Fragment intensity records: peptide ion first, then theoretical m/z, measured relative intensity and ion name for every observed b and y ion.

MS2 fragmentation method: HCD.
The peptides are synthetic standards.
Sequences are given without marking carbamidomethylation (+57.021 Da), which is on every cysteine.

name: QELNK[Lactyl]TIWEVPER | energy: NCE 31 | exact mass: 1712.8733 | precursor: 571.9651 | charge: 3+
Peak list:
{815.40, 100%} <y6>
{401.21, 61%} <y3>
{629.33, 60%} <y5>
{500.28, 56%} <y4>
{175.12, 53%} <y1>
{201.11, 23%} <y3 2+>
{485.24, 17%} <b4>
{258.11, 15%} <b2>
{371.19, 13%} <b3>
{315.17, 13%} <y5 2+>
{343.18, 10%} <b5 2+>
{786.40, 10%} <b6>
{899.48, 9%} <b7>
{928.49, 8%} <y7>
{685.35, 8%} <b5>
{393.70, 7%} <b6 2+>
{408.21, 7%} <y6 2+>
{770.39, 5%} <b12 2+>
{657.34, 4%} <b10 2+>
{304.16, 4%} <y2>
{543.28, 3%} <b8 2+>
{250.65, 2%} <y4 2+>
{1029.54, 2%} <y8>
{615.33, 2%} <y9 2+>
{672.35, 1%} <y10 2+>
{464.75, 1%} <y7 2+>
{705.87, 1%} <b11 2+>
{450.25, 1%} <b7 2+>
END

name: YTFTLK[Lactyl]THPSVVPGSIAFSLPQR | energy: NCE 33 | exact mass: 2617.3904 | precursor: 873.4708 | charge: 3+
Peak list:
{1172.64, 100%} <y11>
{818.45, 53%} <y7>
{747.41, 44%} <y6>
{1554.86, 35%} <y15>
{600.35, 29%} <y5>
{1446.76, 29%} <b12>
{400.23, 26%} <y3>
{1075.59, 18%} <y10>
{265.12, 18%} <b2>
{1177.65, 17%} <y21 2+>
{586.82, 15%} <y11 2+>
{1347.69, 11%} <b11>
{1104.11, 11%} <y20 2+>
{513.31, 10%} <y4>
{1018.57, 10%} <y9>
{931.54, 10%} <y8>
{1064.54, 9%} <b8>
{997.05, 9%} <y18 2+>
{1271.71, 9%} <y12>
{175.12, 9%} <y1>
{846.47, 6%} <y16 2+>
{1053.59, 5%} <y19 2+>
{1457.81, 5%} <y14>
{1161.59, 5%} <b9>
{936.50, 4%} <b17 2+>
{513.23, 3%} <b4>
{1228.17, 3%} <y22 2+>
{777.94, 3%} <y15 2+>
{1248.63, 3%} <b10>
{1691.92, 2%} <y16>
{1370.78, 2%} <y13>
{1687.87, 2%} <b15>
{1792.97, 2%} <y17>
{896.99, 2%} <y17 2+>
{674.35, 1%} <b11 2+>
{374.21, 1%} <y6 2+>
{636.36, 1%} <y12 2+>
{927.48, 1%} <b7>
{412.19, 1%} <b3>
END

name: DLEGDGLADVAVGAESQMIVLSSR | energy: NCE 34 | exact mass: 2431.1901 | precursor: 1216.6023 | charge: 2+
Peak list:
{1277.65, 100%} <y12>
{1447.76, 67%} <y14>
{1376.72, 44%} <y13>
{462.27, 23%} <y4>
{561.34, 22%} <y5>
{1661.85, 21%} <y16>
{1732.89, 20%} <y17>
{175.12, 20%} <y1>
{1546.83, 20%} <y15>
{1020.55, 17%} <y9>
{349.18, 17%} <y3>
{1220.63, 17%} <y11>
{1149.59, 15%} <y10>
{700.31, 11%} <b7>
{229.12, 11%} <b2>
{805.46, 8%} <y7>
{674.42, 7%} <y6>
{771.35, 6%} <b8>
{587.23, 6%} <b6>
{415.18, 4%} <b4>
{933.52, 4%} <y8>
{262.15, 4%} <y2>
{1056.48, 3%} <b11>
{358.16, 3%} <b3>
END

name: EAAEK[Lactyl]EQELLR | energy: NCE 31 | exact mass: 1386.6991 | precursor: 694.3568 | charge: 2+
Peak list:
{787.43, 100%} <y6>
{175.12, 78%} <y1>
{201.09, 74%} <b2>
{987.55, 70%} <y7>
{658.39, 59%} <y5>
{1187.63, 39%} <y9>
{272.12, 38%} <b3>
{288.20, 34%} <y2>
{530.33, 29%} <y4>
{1116.59, 28%} <y8>
{401.29, 23%} <y3>
{494.28, 22%} <y7 2+>
{601.28, 10%} <b5>
{594.32, 7%} <y9 2+>
{558.80, 6%} <y8 2+>
{494.22, 4%} <b8 2+>
{730.33, 3%} <b6>
{1258.66, 2%} <y10>
{1213.59, 1%} <b10>
{429.70, 1%} <b7 2+>
{329.70, 1%} <y5 2+>
{1100.51, 1%} <b9>
{550.76, 1%} <b9 2+>
{607.30, 1%} <b10 2+>
{987.43, 1%} <b8>
END

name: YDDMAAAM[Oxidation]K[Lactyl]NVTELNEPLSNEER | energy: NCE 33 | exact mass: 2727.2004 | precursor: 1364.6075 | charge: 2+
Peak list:
{844.42, 100%} <y7>
{1430.68, 52%} <y12>
{1087.50, 37%} <y9>
{1200.59, 32%} <y10>
{1329.63, 22%} <y11>
{634.28, 21%} <y5>
{394.12, 20%} <b3>
{1643.79, 20%} <y14>
{973.46, 19%} <y8>
{175.12, 17%} <y1>
{1529.74, 13%} <y13>
{304.16, 13%} <y2>
{547.25, 10%} <y4>
{1843.90, 10%} <y15>
{433.20, 9%} <y3>
{738.28, 8%} <b7>
{667.24, 5%} <b6>
{1085.43, 5%} <b9>
{747.36, 5%} <y6>
{1298.54, 5%} <b11>
{596.20, 5%} <b5>
{279.10, 3%} <b2>
{885.31, 3%} <b8>
{525.16, 3%} <b4>
{1199.47, 3%} <b10>
END

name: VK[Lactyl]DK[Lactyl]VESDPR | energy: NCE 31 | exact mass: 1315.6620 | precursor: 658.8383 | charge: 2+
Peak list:
{272.17, 100%} <y2>
{175.12, 29%} <y1>
{1017.48, 21%} <y8>
{300.19, 16%} <b2>
{415.22, 13%} <b3>
{603.27, 9%} <y5>
{702.34, 7%} <y6>
{902.46, 6%} <y7>
{714.40, 4%} <b5>
{1045.50, 3%} <b8>
{609.30, 2%} <y9 2+>
{1217.60, 2%} <y9>
{474.23, 1%} <y4>
{843.45, 1%} <b6>
{509.25, 1%} <y8 2+>
{387.20, 1%} <y3>
{930.48, 1%} <b7>
END

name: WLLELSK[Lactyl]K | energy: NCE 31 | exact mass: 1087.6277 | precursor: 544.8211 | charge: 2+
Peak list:
{789.47, 100%} <y6>
{434.26, 34%} <y3>
{347.23, 33%} <y2>
{902.56, 31%} <y7>
{676.39, 30%} <y5>
{547.34, 28%} <y4>
{147.11, 22%} <y1>
{413.25, 7%} <b3>
{742.41, 1%} <b6>
END